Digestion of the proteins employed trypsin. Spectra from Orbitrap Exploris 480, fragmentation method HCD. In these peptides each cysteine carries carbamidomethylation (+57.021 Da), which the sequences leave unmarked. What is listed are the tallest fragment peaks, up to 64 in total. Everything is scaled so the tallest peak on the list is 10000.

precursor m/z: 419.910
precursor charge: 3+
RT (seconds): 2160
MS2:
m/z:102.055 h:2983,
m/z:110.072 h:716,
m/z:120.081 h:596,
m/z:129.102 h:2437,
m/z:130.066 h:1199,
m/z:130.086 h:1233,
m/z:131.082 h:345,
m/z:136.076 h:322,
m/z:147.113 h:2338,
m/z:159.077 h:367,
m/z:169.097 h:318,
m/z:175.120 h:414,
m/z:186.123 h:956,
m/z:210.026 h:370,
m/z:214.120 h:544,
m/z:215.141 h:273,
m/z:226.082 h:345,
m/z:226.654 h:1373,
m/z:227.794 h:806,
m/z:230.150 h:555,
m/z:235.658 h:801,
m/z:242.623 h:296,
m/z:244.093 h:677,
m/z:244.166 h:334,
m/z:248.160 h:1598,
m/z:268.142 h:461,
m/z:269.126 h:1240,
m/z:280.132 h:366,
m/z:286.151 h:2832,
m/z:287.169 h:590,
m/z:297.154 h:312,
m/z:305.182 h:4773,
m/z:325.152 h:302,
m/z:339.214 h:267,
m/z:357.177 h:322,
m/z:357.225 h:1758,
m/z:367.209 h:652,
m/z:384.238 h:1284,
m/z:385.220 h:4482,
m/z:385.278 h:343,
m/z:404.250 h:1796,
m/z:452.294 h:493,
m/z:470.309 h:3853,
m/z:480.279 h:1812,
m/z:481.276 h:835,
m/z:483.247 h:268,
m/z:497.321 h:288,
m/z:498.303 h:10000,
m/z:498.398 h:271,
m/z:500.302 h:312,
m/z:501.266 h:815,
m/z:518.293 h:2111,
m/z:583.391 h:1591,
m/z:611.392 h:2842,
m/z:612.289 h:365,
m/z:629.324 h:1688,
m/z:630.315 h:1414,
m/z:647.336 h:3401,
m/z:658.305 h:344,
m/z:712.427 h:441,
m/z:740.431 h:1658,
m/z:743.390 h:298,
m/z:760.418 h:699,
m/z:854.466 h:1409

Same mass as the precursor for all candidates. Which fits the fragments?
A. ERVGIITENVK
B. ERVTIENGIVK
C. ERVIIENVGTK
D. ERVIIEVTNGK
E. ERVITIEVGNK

The answer is ERVIIENVGTK, option C.

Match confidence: firm, 99%
Labelled peaks: {"a1+": 102.055, "y1-H2O+": 129.102, "y1-NH3+": 130.086, "int. GT-CO": 131.082, "y1+": 147.113, "int. GT": 159.077, "int. NV-CO": 186.123, "int. NV": 214.120, "int. EN-H2O": 226.082, "y2-H2O+": 230.150, "int. EN": 244.093, "y2+": 248.160, "b2-H2O+": 268.142, "b2-NH3+": 269.126, "b2+": 286.151, "y3-H2O+": 287.169, "y3+": 305.182, "int. IEN": 357.177, "a3+": 357.225, "b3-H2O+": 367.209, "b3+": 385.220, "y4+": 404.250, "a4+": 470.309, "b4-NH3+": 481.276, "b4+": 498.303, "y5-NH3+": 501.266, "y5+": 518.293, "a5+": 583.391, "b5+": 611.392, "y6-H2O+": 629.324, "y6-NH3+": 630.315, "y6+": 647.336, "b6+": 740.431, "y7-NH3+": 743.390, "y7+": 760.418, "b7+": 854.466}